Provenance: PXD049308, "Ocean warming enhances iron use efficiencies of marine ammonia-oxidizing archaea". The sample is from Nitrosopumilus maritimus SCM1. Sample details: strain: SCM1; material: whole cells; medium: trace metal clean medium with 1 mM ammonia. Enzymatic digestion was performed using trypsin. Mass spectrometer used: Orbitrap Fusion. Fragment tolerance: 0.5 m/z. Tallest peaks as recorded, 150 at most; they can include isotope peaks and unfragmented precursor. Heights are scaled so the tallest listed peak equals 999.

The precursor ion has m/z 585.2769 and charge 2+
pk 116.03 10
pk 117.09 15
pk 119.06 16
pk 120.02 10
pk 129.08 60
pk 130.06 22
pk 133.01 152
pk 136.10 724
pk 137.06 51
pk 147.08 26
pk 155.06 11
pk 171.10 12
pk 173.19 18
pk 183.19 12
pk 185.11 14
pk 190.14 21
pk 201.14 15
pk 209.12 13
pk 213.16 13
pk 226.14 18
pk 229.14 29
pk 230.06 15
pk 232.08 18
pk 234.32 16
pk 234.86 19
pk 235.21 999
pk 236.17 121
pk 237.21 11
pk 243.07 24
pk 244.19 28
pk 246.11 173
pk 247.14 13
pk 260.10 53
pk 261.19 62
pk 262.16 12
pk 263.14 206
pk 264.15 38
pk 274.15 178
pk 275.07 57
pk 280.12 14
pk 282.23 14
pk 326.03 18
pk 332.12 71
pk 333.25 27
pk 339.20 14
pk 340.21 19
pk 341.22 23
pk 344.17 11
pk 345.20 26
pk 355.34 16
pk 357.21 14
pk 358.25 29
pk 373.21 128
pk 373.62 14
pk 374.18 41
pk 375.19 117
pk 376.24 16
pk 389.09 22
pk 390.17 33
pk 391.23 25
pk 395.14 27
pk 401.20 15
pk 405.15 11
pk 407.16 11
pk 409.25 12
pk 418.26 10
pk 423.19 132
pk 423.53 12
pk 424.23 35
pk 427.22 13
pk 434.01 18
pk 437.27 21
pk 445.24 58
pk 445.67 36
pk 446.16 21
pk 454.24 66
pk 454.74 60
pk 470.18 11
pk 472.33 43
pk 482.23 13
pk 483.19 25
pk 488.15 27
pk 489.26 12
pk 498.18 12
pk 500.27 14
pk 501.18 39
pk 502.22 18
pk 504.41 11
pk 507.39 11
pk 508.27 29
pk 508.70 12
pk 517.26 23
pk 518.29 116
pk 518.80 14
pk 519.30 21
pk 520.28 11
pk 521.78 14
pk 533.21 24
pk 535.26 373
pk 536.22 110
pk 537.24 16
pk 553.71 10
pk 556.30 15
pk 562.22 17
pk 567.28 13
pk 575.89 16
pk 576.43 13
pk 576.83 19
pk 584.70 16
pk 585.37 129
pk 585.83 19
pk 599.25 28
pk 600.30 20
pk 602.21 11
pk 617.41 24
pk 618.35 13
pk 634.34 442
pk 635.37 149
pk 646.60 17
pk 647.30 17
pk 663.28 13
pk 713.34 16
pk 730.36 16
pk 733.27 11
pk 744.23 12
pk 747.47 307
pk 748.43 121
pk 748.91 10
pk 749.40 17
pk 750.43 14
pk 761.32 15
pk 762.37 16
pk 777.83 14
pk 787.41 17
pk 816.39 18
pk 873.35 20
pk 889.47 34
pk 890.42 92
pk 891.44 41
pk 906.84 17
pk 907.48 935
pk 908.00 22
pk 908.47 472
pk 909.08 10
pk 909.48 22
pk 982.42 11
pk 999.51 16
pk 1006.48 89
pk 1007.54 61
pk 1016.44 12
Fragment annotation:
- y1, 147.08
- y2, 261.19
- y3, 375.19
- y4, 535.26
- y5, 634.34
- y6, 747.47
- y7, 907.48
- y7^2, 454.24
- y8, 1006.48
- b2, 263.14
- b3, 423.19
- b5, 635.37
- y1-H2O, 129.08
- y2-NH3, 244.19
- y3-NH3, 358.25
- y4-H2O, 517.26
- y7-H2O, 889.47
- y7-NH3, 890.42
- b2-NH3, 246.11
- b4-H2O, 518.29
- a2, 235.21
- a3, 395.14
- a4, 508.27
- y3 M+1, 376.24
- y6 M+1, 748.43
- y8 M+1, 1007.54
Candidate peptides: {"YVC[Carbamidomethyl]LVC[Carbamidomethyl]NNK": 0.99}
Monoisotopic mass: 1168.5369 Da; Explained intensity: 52%; Bond coverage: 8 of 8; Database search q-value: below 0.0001; Residues whose order the peaks leave open: none